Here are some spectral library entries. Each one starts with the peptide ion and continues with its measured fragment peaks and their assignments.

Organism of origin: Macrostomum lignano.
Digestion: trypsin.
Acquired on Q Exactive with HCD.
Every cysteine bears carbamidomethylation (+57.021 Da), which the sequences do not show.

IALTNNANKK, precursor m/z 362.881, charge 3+
101.072	9%
102.056	18%
110.072	68%
112.087	8%
115.087	8%
116.071	5%
120.081	11%
122.081	9%
129.066	6%
129.102	100% (y1-H2O)
130.087	21% (y1-NH3)
136.076	24%
141.102	9%
143.118	64%
144.063	7%
147.113	27% (y1)
149.012	11%
154.086	7%
155.082	7%
157.134	48% (a2)
158.093	8%
169.097	5%
171.113	10%
172.072	9%
172.097	8%
175.119	35%
177.007	17%
183.113	6%
185.129	20% (b2)
187.144	8%
197.129	10%
200.139	8%
209.092	8%
210.937	7%
215.139	6%
216.098	6%
226.119	19%
226.155	6%
244.129	6%
251.047	11%
255.145	8%
261.156	14%
270.978	16%
272.172	12%
275.208	7% (y2)
285.155	5%
288.205	5%
288.989	8%
317.693	13%
376.183	8%
389.251	6% (y3)
395.216	10% (y7++)
422.215	6%
451.254	9%
459.767	13%
497.320	54%
554.316	5%
574.333	7% (y5)
634.381	11%
671.350	6% (y6-NH3)
688.374	11% (y6)
703.424	7%
772.399	6% (y7-NH3)
789.422	18% (y7)
Certainty: very strong